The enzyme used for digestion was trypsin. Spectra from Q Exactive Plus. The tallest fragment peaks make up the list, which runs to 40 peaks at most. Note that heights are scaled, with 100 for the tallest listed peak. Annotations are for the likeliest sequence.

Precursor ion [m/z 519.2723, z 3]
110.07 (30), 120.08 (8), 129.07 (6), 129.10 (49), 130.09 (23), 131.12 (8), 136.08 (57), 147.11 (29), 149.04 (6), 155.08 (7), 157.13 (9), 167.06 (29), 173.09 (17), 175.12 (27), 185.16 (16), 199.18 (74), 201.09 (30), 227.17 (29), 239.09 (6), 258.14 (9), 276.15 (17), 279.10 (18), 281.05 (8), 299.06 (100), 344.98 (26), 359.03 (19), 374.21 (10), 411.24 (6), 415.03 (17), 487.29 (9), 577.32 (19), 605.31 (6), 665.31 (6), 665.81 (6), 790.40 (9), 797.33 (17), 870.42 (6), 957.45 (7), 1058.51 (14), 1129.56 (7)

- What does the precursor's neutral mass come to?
  1554.795 Da, i.e. (m/z − 1.00728) × 3.

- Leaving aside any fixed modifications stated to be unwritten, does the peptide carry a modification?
  No, nothing to report.

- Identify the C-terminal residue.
  Lysine, i.e. K.

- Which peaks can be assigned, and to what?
  y1 147.11; y2 276.15; y5 605.31; y7 870.42; y8 957.45; y9 1058.51; y10 1129.56; y12^2+ 665.31; b2 227.17; y1-H2O 129.10; y1-NH3 130.09; y2-H2O 258.14; a2 199.18; imm H 110.07; y12^2+ isotope 665.81

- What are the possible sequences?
  LLAEATSHQESIEK - confident

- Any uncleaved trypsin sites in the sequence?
  The peptide contains none.

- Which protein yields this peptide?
  Nesprin-1 (Syne1, Q6ZWR6), residues 5361 to 5374.

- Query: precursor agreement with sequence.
  Calculated m/z 519.2703 implies an error of +3.9 ppm.